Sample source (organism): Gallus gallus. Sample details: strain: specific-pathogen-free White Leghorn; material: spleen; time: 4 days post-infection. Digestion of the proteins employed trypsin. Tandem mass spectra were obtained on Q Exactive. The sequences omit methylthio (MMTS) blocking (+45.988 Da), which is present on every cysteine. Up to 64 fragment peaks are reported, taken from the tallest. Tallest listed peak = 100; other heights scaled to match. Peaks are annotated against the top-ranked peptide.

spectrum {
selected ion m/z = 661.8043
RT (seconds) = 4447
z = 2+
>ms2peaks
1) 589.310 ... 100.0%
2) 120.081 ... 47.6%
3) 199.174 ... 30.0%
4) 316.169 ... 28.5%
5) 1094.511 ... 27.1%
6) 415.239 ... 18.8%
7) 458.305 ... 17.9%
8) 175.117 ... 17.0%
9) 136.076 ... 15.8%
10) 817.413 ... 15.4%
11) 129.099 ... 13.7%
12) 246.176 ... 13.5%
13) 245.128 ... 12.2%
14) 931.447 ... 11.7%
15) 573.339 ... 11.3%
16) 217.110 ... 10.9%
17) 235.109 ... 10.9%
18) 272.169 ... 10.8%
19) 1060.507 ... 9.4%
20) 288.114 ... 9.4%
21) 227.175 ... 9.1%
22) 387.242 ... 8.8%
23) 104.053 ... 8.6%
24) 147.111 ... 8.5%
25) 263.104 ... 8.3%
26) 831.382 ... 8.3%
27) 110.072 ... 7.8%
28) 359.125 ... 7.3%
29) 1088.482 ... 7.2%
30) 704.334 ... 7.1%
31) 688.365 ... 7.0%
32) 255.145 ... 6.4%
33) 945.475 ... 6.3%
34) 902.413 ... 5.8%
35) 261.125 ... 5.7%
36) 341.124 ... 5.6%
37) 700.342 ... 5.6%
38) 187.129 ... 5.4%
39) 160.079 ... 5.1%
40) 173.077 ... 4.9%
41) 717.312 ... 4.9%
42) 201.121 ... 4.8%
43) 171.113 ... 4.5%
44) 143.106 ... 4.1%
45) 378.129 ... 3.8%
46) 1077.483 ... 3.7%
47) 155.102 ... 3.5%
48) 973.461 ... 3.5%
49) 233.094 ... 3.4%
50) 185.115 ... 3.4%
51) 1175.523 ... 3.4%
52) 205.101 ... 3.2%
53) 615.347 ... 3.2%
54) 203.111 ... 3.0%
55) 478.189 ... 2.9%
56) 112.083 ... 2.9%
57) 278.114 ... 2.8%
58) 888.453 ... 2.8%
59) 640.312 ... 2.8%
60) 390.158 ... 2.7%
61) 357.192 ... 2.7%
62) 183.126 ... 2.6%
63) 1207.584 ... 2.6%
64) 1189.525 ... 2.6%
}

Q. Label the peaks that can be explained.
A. immonium F 120.081, immonium Y 136.076, y1 175.117, a2 235.109, y2-NH3 255.145, b2 263.104, y2 272.169, b3 378.129, y5 589.310, y6 704.334, y7 817.413, y8 888.453, y9 945.475, y10 1060.507, y11 1175.523

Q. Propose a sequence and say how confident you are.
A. FDDGALDPGYPR, probability 0.99

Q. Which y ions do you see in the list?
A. y1, y2, y5, y6, y7, y8, y9, y10 and y11.